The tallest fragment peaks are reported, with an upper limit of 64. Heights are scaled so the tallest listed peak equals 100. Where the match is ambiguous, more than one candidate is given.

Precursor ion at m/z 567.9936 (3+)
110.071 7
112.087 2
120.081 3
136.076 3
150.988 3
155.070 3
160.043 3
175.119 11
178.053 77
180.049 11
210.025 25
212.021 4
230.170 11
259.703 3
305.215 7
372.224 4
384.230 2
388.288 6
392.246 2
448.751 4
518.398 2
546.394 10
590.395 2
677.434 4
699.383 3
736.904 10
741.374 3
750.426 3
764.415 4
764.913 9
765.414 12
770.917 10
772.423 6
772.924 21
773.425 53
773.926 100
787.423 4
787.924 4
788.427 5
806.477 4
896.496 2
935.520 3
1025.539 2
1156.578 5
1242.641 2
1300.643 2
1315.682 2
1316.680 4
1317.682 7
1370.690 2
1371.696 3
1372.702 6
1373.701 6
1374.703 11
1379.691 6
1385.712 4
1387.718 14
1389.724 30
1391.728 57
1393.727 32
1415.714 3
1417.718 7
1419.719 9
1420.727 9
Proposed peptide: K[TMTpro]LMEEC[Carbamidomethyl]K[TMTpro]R (0.70) or [TMTpro]-KLMEEC[Carbamidomethyl]K[TMTpro]R (0.10)
Assignments for the leading candidate:
112.087: immonium R-NH3
175.119: y1
305.215: whole tag
384.230: y3++
448.751: y4++
518.398: a2
546.394: b2
590.395: y2-NH3
677.434: b3
750.426: y3-NH3
806.477: b4
896.496: y4
935.520: b5
1025.539: y5
1156.578: y6

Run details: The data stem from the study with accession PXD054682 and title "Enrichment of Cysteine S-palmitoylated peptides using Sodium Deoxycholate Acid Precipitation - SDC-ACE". Species in the dataset: Acyrthosiphon pisum and Mus musculus. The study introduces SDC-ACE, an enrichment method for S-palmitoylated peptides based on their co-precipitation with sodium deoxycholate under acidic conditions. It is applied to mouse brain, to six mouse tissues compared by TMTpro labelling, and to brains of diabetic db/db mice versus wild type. Experimental condition: material: tissue membrane protein fraction (pooled TMT mix of six tissues); tmt channels: kidney, heart, brain, liver, brown adipose tissue, white adipose tissue (2 replicates each), tissue mixture; extract: SDC-ACE enriched de-palmitoylated peptides; method: TMTpro labelling, high pH RP fractionation, Orbitrap Exploris 480, HCD; fraction: high pH fraction 05. The digesting enzyme was trypsin. The technique used to fragment the peptides was HCD.